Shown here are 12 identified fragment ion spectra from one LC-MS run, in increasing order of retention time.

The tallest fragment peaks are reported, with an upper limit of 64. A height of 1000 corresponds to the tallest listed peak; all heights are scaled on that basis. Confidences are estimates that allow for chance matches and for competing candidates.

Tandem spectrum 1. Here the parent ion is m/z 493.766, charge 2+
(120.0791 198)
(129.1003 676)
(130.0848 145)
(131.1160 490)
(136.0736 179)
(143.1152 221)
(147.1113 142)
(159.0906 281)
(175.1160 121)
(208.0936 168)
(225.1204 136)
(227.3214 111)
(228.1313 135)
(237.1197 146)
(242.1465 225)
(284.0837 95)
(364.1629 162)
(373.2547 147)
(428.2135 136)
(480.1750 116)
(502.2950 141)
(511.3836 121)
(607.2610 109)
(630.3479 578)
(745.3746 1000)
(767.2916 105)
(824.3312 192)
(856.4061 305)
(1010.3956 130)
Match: LQDGAEVVR - 99%
Explained intensity: 42%; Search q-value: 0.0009
Peak assignments:
175.1160 y1
225.1204 b2-NH3
242.1465 b2
373.2547 y3
428.2135 y8-H2O++
502.2950 y4
630.3479 y6
745.3746 y7
856.4061 y8-NH3

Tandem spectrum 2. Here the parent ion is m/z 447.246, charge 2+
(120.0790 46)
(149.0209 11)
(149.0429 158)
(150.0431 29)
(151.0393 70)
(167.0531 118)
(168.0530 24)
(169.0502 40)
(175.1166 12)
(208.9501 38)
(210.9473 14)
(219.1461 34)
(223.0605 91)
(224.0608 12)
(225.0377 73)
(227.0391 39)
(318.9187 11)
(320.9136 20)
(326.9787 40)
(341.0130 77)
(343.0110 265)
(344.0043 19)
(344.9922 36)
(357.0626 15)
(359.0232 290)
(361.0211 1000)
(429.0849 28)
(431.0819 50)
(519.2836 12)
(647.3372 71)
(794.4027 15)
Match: VFGAASSVR - 90%
Explained intensity: 7%; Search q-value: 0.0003
Peak assignments:
120.0790 imm. F
175.1166 y1
219.1461 a2
519.2836 y5
647.3372 y7
794.4027 y8

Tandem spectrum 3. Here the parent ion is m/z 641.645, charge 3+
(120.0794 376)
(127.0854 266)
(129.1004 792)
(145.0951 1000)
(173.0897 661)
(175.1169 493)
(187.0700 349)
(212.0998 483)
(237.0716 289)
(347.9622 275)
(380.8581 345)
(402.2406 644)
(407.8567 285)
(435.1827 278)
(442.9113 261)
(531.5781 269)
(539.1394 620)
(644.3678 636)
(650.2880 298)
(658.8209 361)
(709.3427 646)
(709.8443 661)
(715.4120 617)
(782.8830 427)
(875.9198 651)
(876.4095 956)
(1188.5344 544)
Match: ATGEFTKDENDANKLNR - 90%
Explained intensity: 65%; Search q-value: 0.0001
Peak assignments:
120.0794 imm. F
145.0951 a2
173.0897 b2
175.1169 y1
187.0700 internal GE
212.0998 b3-H2O
402.2406 y3
435.1827 internal TGEF
644.3678 y5
658.8209 y11++
709.3427 y12++
709.8443 y12++ isotope
715.4120 y6
782.8830 y13++
875.9198 y15++
1188.5344 y10

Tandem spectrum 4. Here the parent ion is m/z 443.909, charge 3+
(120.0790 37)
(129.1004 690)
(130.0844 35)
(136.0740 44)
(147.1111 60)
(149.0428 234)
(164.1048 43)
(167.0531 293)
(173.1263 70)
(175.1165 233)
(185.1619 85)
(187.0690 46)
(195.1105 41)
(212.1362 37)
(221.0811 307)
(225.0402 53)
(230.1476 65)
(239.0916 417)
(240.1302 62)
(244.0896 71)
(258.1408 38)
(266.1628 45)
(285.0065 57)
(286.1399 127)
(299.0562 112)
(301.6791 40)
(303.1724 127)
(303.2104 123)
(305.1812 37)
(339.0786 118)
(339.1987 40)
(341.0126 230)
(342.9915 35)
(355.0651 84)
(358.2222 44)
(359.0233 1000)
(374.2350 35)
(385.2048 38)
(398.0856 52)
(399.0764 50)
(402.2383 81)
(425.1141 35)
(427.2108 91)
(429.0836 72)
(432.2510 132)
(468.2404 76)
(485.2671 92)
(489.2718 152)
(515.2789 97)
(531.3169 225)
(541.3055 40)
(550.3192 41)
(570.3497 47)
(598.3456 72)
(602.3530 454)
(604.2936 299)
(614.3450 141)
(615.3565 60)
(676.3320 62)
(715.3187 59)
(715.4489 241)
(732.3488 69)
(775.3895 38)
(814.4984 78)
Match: KIDQLQDSVQR - 90%
Explained intensity: 17%; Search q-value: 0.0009
Peak assignments:
175.1165 y1
303.1724 y2
339.1987 b3-H2O
402.2383 y3
468.2404 b4-NH3
485.2671 b4
489.2718 y4
570.3497 a5
598.3456 b5
604.2936 y5
715.3187 y6-NH3
732.3488 y6

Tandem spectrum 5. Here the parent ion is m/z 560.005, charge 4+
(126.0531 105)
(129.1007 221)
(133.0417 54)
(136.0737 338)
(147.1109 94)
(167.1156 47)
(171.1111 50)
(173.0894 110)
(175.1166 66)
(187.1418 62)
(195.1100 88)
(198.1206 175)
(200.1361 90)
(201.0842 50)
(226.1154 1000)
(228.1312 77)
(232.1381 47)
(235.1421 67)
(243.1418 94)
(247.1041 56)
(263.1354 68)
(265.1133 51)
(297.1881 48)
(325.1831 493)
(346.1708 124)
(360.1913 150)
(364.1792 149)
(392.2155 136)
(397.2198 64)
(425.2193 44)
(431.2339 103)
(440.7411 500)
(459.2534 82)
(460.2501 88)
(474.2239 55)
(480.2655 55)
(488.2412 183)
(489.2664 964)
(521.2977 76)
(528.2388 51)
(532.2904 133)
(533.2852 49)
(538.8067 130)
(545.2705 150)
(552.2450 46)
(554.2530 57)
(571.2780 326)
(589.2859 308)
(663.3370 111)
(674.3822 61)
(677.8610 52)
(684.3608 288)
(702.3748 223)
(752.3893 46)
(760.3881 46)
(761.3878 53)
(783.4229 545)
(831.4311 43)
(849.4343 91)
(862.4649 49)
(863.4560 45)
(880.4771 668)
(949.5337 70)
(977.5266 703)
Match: AENKFLC(cam)PC(cam)HGSQYNAQGR - 90%
Explained intensity: 10%; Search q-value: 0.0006
Peak assignments:
133.0417 imm. C(cam)
136.0737 imm. Y
173.0894 a2
175.1166 y1
201.0842 b2
232.1381 y2
360.1913 y3
431.2339 y4
528.2388 y5-NH3
545.2705 y5

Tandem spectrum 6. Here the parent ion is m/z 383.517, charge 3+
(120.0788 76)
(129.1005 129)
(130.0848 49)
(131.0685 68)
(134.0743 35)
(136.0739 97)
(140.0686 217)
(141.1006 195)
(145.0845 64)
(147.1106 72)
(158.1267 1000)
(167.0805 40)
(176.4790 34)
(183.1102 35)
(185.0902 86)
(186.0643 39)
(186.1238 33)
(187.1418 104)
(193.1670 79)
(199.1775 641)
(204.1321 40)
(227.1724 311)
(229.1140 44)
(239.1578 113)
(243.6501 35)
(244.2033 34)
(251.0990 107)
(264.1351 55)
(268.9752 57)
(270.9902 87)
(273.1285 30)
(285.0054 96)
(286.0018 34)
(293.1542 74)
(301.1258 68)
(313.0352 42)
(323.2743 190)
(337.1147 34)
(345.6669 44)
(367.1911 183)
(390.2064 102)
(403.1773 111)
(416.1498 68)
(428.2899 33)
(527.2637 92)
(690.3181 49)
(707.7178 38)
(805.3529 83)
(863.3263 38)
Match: ETLDYHWGK - 90%
Explained intensity: 17%; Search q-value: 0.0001
Peak assignments:
129.1005 y1-H2O
130.0848 y1-NH3
136.0739 imm. Y
147.1106 y1
204.1321 y2
264.1351 y4++
345.6669 y5++
390.2064 y3
403.1773 y6++
527.2637 y4
690.3181 y5
805.3529 y6

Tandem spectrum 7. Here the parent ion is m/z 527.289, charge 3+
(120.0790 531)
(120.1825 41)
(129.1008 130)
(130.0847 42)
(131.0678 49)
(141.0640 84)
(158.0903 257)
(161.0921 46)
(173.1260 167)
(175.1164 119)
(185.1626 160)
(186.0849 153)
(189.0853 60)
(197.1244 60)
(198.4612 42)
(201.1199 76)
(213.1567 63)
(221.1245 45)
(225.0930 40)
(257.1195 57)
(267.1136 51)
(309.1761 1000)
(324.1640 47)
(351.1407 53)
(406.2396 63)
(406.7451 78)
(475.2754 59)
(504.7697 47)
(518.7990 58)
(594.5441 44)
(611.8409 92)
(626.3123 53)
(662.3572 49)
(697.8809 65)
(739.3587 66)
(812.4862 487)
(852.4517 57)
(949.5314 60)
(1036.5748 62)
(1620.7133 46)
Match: NAATSVSHPQLSVLR - 99%
Explained intensity: 32%; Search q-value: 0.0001
Peak assignments:
158.0903 a2
175.1164 y1
186.0849 b2
257.1195 b3
324.1640 internal VSH
406.7451 y7++
475.2754 y8++
611.8409 y11++
662.3572 y12++
697.8809 y13++
812.4862 y7
1036.5748 y9

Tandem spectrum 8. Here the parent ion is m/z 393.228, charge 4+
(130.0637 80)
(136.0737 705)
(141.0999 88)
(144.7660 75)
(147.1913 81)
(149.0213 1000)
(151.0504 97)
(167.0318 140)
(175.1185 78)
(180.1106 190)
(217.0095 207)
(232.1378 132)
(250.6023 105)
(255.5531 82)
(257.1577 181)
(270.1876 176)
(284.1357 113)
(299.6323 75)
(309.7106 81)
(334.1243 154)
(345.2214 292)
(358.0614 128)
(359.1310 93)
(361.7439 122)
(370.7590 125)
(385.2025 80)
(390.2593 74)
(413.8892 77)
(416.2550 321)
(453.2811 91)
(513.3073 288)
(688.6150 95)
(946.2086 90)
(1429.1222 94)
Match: KKPVTPWGYPALGR - 90%
Explained intensity: 34%; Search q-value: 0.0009
Peak assignments:
136.0737 imm. Y
175.1185 y1
232.1378 y2
257.1577 y5++
345.2214 y3
416.2550 y4
513.3073 y5

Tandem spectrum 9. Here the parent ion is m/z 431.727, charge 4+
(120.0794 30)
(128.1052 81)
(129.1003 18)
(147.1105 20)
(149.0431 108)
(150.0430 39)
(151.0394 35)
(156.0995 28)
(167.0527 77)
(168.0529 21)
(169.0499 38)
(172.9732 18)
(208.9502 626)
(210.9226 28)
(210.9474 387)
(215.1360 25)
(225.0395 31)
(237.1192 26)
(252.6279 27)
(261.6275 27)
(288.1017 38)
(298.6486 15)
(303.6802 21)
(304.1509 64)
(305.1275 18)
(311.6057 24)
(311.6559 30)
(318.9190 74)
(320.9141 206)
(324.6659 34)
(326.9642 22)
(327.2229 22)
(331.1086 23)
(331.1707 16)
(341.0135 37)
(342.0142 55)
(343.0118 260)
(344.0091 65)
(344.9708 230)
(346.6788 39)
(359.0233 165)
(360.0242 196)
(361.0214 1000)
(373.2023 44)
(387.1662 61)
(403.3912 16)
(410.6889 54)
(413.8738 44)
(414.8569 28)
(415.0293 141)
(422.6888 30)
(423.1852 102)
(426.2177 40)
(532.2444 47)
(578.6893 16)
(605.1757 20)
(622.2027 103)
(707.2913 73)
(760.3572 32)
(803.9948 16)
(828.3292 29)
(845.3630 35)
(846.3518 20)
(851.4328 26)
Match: M(ox)REVVELPMLHPEK - 90%
Explained intensity: 4%; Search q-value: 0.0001
Peak assignments:
129.1003 y1-H2O
147.1105 y1
373.2023 y3
426.2177 y7++
532.2444 b4
760.3572 b6
851.4328 y7

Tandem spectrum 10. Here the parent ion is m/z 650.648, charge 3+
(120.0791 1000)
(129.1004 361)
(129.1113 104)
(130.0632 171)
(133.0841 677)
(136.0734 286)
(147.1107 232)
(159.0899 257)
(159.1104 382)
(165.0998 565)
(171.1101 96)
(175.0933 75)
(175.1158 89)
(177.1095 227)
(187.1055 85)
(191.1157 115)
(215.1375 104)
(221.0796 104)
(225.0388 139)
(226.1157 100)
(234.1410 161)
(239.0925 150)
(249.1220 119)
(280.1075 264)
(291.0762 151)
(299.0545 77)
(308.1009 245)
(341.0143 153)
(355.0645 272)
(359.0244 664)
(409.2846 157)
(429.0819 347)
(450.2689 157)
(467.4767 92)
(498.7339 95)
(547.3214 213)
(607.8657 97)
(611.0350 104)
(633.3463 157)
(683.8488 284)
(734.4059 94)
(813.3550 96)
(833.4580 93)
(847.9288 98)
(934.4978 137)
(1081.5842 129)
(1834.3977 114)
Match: FC(cam)FEPTSFTVKADSVSK - 90%
Explained intensity: 29%; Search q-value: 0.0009
Peak assignments:
120.0791 imm. F
129.1004 y1-H2O
147.1107 y1
234.1410 y2
280.1075 a2
308.1009 b2
683.8488 y13++
833.4580 y8
934.4978 y9
1081.5842 y10

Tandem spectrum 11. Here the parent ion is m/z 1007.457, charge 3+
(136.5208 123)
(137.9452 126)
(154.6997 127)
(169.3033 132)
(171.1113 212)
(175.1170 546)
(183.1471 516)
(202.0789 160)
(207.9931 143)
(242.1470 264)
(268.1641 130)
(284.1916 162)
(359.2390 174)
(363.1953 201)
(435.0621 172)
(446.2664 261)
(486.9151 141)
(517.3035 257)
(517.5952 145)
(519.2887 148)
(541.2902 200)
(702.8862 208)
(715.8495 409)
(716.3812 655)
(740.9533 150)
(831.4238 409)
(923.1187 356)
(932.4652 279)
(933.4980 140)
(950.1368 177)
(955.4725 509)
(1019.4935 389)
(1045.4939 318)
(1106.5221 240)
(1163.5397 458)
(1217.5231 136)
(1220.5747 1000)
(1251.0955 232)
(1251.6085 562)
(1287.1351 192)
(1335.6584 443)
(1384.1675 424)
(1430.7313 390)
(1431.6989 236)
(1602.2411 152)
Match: AVIQESDDSWGAEDSPIGGSSTDAQASALR - 90%
Explained intensity: 44%; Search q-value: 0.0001
Peak assignments:
171.1113 b2
175.1170 y1
202.0789 internal GGS
268.1641 internal PIG
284.1916 b3
359.2390 y3
446.2664 y4
517.3035 y5
541.2902 b5
715.8495 y15++
831.4238 y8
932.4652 y9
1019.4935 y10
1106.5221 y11
1163.5397 y12
1220.5747 y13
1430.7313 y15

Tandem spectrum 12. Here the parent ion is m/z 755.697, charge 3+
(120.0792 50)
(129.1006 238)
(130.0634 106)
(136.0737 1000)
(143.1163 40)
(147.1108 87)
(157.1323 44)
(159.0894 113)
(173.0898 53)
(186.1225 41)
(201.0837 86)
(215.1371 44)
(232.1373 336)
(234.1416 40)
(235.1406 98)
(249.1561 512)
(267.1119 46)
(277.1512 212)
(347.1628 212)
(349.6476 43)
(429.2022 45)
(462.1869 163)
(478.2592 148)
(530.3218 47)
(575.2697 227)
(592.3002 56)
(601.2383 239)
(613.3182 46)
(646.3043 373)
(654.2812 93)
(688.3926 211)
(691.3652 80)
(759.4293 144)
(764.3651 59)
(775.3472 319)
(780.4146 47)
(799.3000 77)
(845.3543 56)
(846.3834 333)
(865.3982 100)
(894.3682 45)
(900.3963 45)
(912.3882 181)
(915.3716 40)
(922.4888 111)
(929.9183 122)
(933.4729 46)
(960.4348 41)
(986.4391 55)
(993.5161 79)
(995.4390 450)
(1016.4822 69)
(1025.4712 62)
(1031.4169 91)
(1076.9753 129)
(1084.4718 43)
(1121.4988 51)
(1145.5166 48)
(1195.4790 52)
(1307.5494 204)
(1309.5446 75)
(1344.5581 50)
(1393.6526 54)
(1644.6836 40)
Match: KYC(cam)DMTLLSC(cam)AYAGTGNVLK - 90%
Explained intensity: 27%; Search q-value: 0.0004
Peak assignments:
129.1006 y1-H2O
136.0737 imm. Y
147.1108 y1
530.3218 y5
688.3926 y7
759.4293 y8
799.3000 b6
894.3682 b7-H2O
912.3882 b7
922.4888 y9
993.5161 y10
1025.4712 b8
Looks chimeric with: LYMEARPMEEGLAEAIDDGR, charge 3, m/z 756.02; its peaks: y2 232.1373, b2 277.1512, y3 347.1628, y4 462.1869, y5 575.2697, y6 646.3043, b6 764.3651, y7 775.3472, y8 846.3834, b9 1121.4988

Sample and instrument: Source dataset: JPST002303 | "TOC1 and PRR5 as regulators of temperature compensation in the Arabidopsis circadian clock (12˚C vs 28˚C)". Organism(s): Arabidopsis thaliana. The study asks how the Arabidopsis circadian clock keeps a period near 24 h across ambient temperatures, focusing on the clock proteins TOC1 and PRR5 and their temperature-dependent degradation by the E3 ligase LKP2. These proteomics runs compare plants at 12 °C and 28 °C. The peptides result from digestion with trypsin. The fragmentation method was HCD, and the measurements were made on Orbitrap Exploris 480.